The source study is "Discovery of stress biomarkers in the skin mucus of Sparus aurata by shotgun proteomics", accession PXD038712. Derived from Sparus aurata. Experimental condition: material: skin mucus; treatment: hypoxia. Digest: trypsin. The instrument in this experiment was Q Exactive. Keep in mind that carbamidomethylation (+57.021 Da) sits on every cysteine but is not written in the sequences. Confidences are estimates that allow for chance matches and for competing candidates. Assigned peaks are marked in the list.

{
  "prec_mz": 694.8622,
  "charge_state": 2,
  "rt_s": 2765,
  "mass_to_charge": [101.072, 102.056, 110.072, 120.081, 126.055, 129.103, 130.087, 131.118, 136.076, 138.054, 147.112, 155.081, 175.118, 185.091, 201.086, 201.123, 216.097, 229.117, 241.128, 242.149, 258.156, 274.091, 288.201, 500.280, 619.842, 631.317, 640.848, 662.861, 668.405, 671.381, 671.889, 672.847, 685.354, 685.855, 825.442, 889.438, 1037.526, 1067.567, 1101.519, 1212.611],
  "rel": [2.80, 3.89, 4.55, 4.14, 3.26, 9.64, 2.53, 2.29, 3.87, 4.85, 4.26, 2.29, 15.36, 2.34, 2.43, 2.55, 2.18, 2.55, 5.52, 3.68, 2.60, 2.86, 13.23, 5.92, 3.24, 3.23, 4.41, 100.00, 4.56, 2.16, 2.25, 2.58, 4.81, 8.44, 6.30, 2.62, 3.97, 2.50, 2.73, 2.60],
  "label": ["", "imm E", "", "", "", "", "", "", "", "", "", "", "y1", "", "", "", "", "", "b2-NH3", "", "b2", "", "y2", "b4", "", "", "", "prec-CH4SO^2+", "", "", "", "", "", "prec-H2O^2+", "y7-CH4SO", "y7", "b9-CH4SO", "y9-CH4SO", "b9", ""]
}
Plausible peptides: {"TRLEPVM(+15.99)EELR": 0.90}
PTMs: oxidation on M7
Calculated monoisotopic mass: 1387.7130 Da
Mass error: -2.2 ppm
Explained intensity: 65%
Bonds covered: 4 of 10
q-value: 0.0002
Observed mass: 1387.710 Da